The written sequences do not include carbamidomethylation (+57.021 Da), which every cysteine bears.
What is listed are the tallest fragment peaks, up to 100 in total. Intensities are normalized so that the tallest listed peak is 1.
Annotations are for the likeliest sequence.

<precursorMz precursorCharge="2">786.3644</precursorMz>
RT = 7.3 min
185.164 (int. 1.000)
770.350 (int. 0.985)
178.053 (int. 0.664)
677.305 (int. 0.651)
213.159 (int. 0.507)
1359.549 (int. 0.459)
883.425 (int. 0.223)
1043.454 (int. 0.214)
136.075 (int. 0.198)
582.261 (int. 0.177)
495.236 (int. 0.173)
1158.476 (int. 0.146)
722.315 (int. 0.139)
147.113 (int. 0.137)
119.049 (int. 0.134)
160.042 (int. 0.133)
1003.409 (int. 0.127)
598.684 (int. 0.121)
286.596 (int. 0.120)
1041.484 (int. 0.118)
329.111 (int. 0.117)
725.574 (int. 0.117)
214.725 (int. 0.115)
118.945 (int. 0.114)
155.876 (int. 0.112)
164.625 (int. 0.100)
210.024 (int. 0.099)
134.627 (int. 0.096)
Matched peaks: 147.113 -> y1, 495.236 -> y5, 582.261 -> y6, 770.350 -> y8, 883.425 -> y9, 1043.454 -> y10, 1158.476 -> y11, 1359.549 -> y13, 213.159 -> b2, 185.164 -> a2
Candidate: VLSNDCISTSSSSSK, firm
PTMs: only the fixed ones | Chemical formula: C61H106N18O28S | Monoisotopic mass: 1570.7145 Da | Explained intensity: 55% | Bond coverage: 8 of 14 | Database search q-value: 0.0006 | From protein: Transmembrane protein (DDB_G0283833, Q54QH1) | Location: 859-873 | Protein's organism: Dictyostelium discoideum | Neutral mass: 1570.714 Da

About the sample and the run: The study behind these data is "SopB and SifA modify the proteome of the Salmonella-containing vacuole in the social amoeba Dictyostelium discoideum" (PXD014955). Species in the dataset: Dictyostelium discoideum and Salmonella enterica subsp. enterica serovar Typhimurium str. 14028S. Enzyme used for proteolysis: trypsin. Precursors were fragmented using HCD; instrument: Q Exactive.